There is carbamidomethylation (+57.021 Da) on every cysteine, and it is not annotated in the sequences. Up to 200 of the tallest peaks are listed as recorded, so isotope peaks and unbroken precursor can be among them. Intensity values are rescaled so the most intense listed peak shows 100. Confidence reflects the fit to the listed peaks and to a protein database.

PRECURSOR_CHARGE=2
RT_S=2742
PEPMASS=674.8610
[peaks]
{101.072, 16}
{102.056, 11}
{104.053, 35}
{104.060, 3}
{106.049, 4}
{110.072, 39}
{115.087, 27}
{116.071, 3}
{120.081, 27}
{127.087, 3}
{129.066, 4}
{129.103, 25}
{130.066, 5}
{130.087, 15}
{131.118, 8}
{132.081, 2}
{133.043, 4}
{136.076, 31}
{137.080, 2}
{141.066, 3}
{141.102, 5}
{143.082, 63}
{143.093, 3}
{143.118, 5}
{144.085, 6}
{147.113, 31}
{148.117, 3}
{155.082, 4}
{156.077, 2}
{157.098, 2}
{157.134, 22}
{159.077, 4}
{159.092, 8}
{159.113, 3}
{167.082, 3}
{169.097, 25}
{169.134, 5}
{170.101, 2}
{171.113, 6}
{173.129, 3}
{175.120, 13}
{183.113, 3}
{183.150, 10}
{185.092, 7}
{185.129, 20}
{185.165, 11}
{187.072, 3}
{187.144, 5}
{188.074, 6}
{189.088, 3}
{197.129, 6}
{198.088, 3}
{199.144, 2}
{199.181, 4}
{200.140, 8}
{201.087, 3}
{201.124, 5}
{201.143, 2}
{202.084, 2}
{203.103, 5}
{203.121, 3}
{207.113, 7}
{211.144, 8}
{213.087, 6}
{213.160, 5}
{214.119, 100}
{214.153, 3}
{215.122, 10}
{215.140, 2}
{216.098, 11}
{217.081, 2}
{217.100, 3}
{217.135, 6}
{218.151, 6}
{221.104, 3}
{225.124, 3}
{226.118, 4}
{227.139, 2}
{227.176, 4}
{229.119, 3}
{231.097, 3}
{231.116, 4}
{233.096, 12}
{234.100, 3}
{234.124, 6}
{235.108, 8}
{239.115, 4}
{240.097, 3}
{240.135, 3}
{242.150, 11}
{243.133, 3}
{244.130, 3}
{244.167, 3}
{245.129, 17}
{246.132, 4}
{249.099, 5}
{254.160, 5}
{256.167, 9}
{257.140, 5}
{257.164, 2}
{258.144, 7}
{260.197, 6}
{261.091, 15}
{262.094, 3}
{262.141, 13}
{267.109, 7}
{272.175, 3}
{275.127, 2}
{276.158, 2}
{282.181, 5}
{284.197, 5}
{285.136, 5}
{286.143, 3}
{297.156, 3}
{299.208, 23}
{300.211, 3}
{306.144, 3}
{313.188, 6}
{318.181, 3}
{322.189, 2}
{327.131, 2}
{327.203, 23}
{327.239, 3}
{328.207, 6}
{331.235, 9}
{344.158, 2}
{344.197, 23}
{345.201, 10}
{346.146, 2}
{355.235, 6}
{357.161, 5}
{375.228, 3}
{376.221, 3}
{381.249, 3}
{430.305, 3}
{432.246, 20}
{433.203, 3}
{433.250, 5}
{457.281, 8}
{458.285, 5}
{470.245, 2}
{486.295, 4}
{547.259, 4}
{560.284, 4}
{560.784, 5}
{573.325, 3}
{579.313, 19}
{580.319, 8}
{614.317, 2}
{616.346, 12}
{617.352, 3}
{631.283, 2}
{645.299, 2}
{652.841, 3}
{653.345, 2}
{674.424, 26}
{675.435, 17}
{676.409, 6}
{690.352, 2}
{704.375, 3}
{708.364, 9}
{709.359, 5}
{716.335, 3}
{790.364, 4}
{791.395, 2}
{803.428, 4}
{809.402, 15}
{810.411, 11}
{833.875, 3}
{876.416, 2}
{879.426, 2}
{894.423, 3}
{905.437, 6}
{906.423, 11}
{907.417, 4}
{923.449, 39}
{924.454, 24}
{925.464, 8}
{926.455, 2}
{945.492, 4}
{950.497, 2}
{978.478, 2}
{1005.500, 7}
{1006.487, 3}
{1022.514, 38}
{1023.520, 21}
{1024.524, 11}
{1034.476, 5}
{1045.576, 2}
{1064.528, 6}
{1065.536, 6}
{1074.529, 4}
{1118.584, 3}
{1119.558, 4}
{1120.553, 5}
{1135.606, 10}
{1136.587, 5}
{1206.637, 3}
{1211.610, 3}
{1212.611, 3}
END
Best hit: AAALVNTEFGLDK
Match confidence: 99%
PTMs: none
Formula: C60H97N15O20
Calculated monoisotopic mass: 1347.7034 Da
Mass error: +3.0 ppm
Matched intensity: 43%
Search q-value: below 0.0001
Peak identities: b3 214.119, b2 143.082, y8 923.449, y9 1022.514, y1 147.113, F immonium 120.081, a2 115.087, y1-H2O 129.103, y8 13C 924.454, a4 299.208, b4 327.203, y9 13C 1023.520, y4 432.246, y5 579.313, y1-NH3 130.087, y7 809.402, y2 262.141, E immonium 102.056, y8-NH3 906.423, y7 13C 810.411, y9 13C2 1024.524, y10 1135.606, b3 13C 215.122, y6 708.364, int(AAL) 256.167, y5 13C 580.319, y8 13C2 925.464, y9-NH3 1005.500, b4 13C 328.207, y8-H2O 905.437, int(AALV) 355.235, b2 13C 144.085, y4 13C 433.250, int(ALV) 284.197, y11 1206.637, y2-H2O 244.130, y3 375.228, y10-NH3 1118.584, int(FGL) 318.181, y1 13C 148.117, a4 13C 300.211, y6-H2O 690.352, y7-H2O 791.395

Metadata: Enzymatic digestion was performed using trypsin. Precursors were fragmented using HCD.